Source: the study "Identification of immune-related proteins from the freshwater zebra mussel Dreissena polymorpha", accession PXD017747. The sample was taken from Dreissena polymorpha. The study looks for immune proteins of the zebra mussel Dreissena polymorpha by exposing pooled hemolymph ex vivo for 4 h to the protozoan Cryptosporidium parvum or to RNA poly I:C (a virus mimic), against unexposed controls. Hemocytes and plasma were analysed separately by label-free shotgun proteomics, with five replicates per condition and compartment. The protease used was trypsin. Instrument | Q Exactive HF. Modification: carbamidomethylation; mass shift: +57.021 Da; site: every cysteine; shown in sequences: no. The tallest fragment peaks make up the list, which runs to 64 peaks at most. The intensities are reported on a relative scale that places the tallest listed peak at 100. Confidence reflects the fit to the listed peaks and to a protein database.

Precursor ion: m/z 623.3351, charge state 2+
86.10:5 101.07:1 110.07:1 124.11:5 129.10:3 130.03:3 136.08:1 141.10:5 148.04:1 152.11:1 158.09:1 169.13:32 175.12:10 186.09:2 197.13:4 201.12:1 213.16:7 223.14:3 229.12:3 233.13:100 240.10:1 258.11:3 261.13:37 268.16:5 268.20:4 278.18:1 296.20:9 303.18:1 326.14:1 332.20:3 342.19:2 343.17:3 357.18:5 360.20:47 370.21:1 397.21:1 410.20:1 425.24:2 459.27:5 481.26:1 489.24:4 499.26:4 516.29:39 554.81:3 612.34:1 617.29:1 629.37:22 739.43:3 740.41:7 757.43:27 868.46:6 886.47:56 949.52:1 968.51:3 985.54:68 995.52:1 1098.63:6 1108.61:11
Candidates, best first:
* M[Oxidation]IVEQIGVGQR (99%)
Molecular formula: C52H92N16O17S
Share of listed intensity explained: 85%
Residues whose order the peaks leave open: none
Peak labels: 86.10 = Imm-L/I | 101.07 = Imm-Q | 158.09 = y1-NH3 | 175.12 = y1 | 186.09 = int(GQ) | 197.13 = b2-CH4SO | 201.12 = int(VE-CO) | 213.16 = int(IV) | 229.12 = int(VE) | 233.13 = a2 | 240.10 = int(EQ-H2O) | 258.11 = int(EQ) | 261.13 = b2 | 296.20 = b3-CH4SO | 303.18 = y2 | 332.20 = a3 | 342.19 = b3-H2O | 343.17 = y3-NH3 | 357.18 = int(VEQ) | 360.20 = b3 | 425.24 = b4-CH4SO | 459.27 = y4 | 489.24 = b4 | 499.26 = y5-NH3 | 516.29 = y5 | 612.34 = y6-NH3 | 617.29 = b5 | 629.37 = y6 | 740.41 = y7-NH3 | 757.43 = y7 | 868.46 = b8-H2O | 886.47 = b8 | 968.51 = y9-NH3 | 985.54 = y9 | 1098.63 = y10